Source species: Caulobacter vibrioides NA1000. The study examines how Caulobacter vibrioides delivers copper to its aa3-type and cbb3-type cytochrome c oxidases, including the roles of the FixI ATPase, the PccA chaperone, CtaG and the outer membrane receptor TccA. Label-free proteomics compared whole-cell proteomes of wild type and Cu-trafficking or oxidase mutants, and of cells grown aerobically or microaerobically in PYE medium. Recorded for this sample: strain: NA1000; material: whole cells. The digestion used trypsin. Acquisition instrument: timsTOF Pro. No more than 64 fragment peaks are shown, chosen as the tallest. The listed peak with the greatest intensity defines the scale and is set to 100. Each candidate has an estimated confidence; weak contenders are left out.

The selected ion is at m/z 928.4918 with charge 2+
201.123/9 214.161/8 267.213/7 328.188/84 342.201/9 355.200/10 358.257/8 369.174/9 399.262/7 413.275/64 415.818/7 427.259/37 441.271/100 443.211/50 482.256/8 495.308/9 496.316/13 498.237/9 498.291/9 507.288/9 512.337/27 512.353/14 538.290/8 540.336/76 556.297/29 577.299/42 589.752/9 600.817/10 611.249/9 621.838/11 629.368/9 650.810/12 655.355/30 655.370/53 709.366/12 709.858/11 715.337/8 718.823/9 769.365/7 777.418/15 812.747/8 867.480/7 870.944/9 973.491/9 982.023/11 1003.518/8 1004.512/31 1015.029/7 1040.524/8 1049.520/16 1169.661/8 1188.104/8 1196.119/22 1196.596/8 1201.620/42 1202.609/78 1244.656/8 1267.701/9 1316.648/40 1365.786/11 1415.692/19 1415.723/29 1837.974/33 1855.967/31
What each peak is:
577.299: y5
777.418: y7 +TV
1003.518: y9 +PQ[+0.9840]
1201.620: y11 +PT
1316.648: y12 +D
1415.723: y13 +V
328.188: b3 +VLD
441.271: b4 +I
540.336: b5 +V
655.370: b6 +D
413.275: a4
Candidate: VLDIVDPTPQ[+0.9840]TVDALMK (90%)
Modifications: deamidation on Q10; Theoretical neutral mass: 1854.9649 Da; Precursor error: +2.3 ppm; Cleavages seen: 7 of 16; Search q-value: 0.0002; Source protein: Small ribosomal subunit protein uS10 (rpsJ, B8H4D3); Protein positions: 73-89; Species: Caulobacter vibrioides; Observed mass: 1854.969 Da; Residues whose order the peaks leave open: V1-D3, P7-T8, P9-Q10, T11-V12, D13-K17